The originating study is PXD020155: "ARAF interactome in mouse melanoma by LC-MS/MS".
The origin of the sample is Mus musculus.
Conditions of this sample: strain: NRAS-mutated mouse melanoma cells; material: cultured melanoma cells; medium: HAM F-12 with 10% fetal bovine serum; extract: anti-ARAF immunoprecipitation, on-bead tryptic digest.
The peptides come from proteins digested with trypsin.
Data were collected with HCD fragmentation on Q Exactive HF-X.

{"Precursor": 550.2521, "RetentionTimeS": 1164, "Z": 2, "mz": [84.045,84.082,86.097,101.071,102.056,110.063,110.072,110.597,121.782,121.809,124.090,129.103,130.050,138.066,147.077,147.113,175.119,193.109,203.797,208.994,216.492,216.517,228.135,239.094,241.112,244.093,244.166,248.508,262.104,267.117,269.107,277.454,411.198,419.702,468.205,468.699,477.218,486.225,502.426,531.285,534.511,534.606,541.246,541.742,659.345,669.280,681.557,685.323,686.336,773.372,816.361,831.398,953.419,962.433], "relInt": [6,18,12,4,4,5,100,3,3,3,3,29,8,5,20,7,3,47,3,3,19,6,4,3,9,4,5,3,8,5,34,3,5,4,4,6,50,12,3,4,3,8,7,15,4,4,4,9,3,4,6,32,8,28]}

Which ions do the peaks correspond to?
147.08  y1 +Q
262.10  y2 +D
831.40  y7
962.43  y8 +M
269.11  b2 +HM
419.70  b7^2
953.42  b8 +D
477.22  b8^2
130.05  y1-NH3
244.09  y2-H2O
468.21  b8-H2O^2
468.70  b8-NH3^2
241.11  a2
541.25  parent-H2O^2
541.74  parent-NH3^2
228.14  internal-LN
84.05  immonium E-H2O
86.10  immonium L/I
101.07  immonium Q
102.06  immonium E
110.07  immonium H

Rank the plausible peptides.
HMGRLNEDQ
Certainty: 90%
Competing matches: none in contention